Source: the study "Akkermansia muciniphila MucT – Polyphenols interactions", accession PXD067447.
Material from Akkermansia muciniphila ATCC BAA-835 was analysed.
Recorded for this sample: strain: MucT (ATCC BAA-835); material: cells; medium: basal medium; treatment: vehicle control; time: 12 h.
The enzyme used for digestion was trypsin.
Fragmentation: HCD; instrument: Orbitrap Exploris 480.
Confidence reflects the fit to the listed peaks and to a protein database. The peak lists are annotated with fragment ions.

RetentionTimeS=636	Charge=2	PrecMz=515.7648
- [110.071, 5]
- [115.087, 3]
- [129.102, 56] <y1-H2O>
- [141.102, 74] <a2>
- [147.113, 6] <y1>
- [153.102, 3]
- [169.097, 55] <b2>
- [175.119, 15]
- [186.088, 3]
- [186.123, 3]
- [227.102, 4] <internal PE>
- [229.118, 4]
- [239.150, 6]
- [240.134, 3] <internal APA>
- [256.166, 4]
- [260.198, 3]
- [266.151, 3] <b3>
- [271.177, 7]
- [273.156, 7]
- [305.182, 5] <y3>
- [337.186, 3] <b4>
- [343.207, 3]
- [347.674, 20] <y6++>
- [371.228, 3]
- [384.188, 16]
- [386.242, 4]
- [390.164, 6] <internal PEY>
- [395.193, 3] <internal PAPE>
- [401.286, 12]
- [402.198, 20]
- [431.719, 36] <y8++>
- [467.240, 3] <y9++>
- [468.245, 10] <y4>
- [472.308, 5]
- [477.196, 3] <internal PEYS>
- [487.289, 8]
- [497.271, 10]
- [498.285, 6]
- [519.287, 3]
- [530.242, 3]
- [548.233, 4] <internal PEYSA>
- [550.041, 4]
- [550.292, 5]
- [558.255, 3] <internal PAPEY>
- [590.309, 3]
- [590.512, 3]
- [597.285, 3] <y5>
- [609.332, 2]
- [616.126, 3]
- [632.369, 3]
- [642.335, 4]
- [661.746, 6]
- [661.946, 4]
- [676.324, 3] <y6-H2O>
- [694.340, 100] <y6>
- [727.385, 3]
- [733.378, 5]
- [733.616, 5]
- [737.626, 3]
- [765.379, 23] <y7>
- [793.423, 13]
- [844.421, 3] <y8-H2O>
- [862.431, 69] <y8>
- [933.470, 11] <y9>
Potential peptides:
1. PAPAPEYSAK (99%)
Mods: none
Chemical formula: C47H71N11O15
Theoretical neutral mass: 1029.5131 Da
Share of listed intensity explained: 70%
Protein: Secreted protein (Amuc_1986, B2UNT1)
Cleavage: one end was not made by the enzyme
Order not shown by the fragments: S8-A9